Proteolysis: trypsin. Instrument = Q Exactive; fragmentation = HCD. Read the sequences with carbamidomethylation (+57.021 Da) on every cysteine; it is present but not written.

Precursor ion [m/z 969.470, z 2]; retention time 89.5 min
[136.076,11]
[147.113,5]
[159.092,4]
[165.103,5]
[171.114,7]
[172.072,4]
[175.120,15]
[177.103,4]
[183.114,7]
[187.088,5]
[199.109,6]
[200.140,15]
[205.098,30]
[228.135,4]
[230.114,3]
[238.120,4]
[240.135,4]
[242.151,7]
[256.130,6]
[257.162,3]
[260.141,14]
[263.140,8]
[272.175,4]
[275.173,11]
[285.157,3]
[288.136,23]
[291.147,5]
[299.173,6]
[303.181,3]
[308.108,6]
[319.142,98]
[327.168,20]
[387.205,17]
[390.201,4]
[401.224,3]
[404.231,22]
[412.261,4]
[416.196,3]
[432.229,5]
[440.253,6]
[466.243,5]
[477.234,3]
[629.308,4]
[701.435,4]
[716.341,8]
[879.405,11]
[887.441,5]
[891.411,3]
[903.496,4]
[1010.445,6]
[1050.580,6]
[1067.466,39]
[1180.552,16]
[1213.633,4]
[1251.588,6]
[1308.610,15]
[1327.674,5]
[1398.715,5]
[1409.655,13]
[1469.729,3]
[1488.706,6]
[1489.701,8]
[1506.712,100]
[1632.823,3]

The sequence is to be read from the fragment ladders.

The 2+ precursor ion, m/z 969.470, has neutral mass 1936.925 Da.

y ions read from the C-terminal end; the starting point is water plus a proton (19.018):
y1 175.120: +156.102 = R
y2 303.181: +128.061 = Q
y3 466.243: +163.062 = Y
y4 629.308: +163.065 = Y
y5 716.341: +87.033 = S
y6 879.405: +163.064 = Y
y7 1010.445: +131.040 = M
y8 1067.466: +57.021 = G
y9 1180.552: +113.086 = L/I
y10 1251.588: +71.036 = A
y11 1308.610: +57.022 = G
y12 1409.655: +101.045 = T
y13 1506.712: +97.057 = P
Beyond the last y ion, up to the whole peptide (MH+): 431.22 = residues left unassigned

For the b series, read from the N-terminus and start from a proton (1.007):
b2 205.098: +204.091 = possibly F + G
b3 319.142: +114.044 = N
b4 432.229: +113.087 = L/I

These singly charged ions give only part of the sequence: {204.091}NLPTGALGMYSYYQR. L stands for leucine or isoleucine, which have the same mass.

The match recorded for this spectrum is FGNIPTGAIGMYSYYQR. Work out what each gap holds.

204.091 Da is FG, whose residues add up to 204.090.
Its calculated mass is 1936.914 Da, and the precursor gives 1936.925.

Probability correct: 99%
Fragment annotation:
- y13+, 1506.712
- b3+, 319.142
- y8+, 1067.466
- b2+, 205.098
- a4+, 404.231
- int(PTGA), 327.168
- y9+, 1180.552
- int(NI-CO), 200.140
- y11+, 1308.610
- y1+, 175.120
- y12+, 1409.655
- imm. Y, 136.076
- y6+, 879.405
- y5+, 716.341
- y13-H2O+ 13C, 1489.701
- int(IG), 171.114
- int(GAI), 242.151
- y13-H2O+, 1488.706
- int(GAIG), 299.173
- y10+, 1251.588
- int(PTG), 256.130
- int(PTGAI), 440.253
- y7+, 1010.445
- int(PT), 199.109
- a3+, 291.147
- y3+, 466.243
- b4+, 432.229
- b2-H2O+, 187.088
- y4+, 629.308
- int(NI), 228.135
- a2+, 177.103
- int(GN), 172.072
- int(PTG-H2O), 238.120
- int(GNI), 285.157
- y2+, 303.181
- int(TGA), 230.114